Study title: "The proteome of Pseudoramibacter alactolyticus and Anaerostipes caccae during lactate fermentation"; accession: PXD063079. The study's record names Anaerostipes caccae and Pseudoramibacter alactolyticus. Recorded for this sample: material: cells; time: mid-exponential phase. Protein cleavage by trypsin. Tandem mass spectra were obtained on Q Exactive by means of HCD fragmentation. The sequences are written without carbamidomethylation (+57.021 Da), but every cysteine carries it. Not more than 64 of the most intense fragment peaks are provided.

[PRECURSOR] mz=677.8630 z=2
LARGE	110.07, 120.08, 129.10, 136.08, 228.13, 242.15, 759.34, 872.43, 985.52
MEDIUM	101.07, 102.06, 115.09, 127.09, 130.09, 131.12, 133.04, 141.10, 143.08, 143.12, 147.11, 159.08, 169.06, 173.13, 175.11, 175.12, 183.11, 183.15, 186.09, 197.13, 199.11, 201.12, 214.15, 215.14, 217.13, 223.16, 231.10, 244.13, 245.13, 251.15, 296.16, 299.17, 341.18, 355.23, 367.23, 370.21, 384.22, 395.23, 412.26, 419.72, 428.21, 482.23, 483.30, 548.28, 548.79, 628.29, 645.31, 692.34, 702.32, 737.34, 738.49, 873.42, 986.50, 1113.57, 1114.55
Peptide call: AAVQLLGGYGYSR (confidence 0.99)
PTMs: none; Molecular formula: C61H95N17O18; Calculated mass: 1353.7041 Da; Precursor error: +5.4 ppm; Backbone bonds with an ion: 9 of 12; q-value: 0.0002; Source protein: Acyl-CoA dehydrogenase, C-terminal domain protein (ANACAC_00471, B0MA96); Residues: 334-346; Taxon: Anaerostipes caccae; Precursor neutral mass: 1353.711 Da; Residues whose order the peaks leave open: G10-S12
Annotated peaks: y1+ 175.12, y4+ 482.23, y5+ 645.31, y6+ 702.32, y7+ 759.34, y8+ 872.43, y9+ 985.52, y10+ 1113.57, b2+ 143.08, b3+ 242.15, b4+ 370.21, b5+ 483.30, y2-NH3+ 245.13, y8-NH3++ 428.21, y10-H2O++ 548.28, a2+ 115.09, a3+ 214.15, int(VQ) 228.13, int(AVQ) 299.17, int(QLL) 355.23, int(AVQL) 412.26, imm. Q 101.07, imm. Y 136.08, y10-H2O++ isotope 548.79